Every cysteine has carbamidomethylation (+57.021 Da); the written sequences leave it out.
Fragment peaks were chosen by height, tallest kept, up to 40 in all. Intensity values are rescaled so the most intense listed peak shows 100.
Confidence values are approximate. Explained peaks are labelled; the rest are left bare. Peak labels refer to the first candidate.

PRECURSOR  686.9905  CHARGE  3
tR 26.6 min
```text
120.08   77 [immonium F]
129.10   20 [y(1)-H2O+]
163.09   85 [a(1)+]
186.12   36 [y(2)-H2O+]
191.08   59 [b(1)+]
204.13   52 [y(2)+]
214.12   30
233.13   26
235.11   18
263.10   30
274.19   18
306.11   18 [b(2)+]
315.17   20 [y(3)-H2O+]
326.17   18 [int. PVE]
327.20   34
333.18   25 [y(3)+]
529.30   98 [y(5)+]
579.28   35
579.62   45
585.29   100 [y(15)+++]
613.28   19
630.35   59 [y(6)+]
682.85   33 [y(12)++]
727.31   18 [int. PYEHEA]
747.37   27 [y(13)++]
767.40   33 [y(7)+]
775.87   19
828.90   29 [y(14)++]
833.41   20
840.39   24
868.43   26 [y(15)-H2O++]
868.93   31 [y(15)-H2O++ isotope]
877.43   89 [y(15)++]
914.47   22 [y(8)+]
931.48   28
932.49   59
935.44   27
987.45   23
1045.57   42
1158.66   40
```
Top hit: [+43.0058]-FDPYEHEALFHTPVEGK
Assignment confidence: very high, 99%
Modifications: carbamylation on the N-terminus
Elemental formula: C95H131N23O29
Protein match: GrpE protein homolog 1, mitochondrial (GRPEL1, Q9HAV7)
Location: 170-186
Protein's organism: Homo sapiens
Measured neutral mass: 2057.950 Da

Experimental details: Sample species: Homo sapiens. Conditions of this sample: run type: fraction series; strain: HEK293; material: cells; fraction: 08. The digest was prepared with trypsin. Note that fragmentation was by HCD.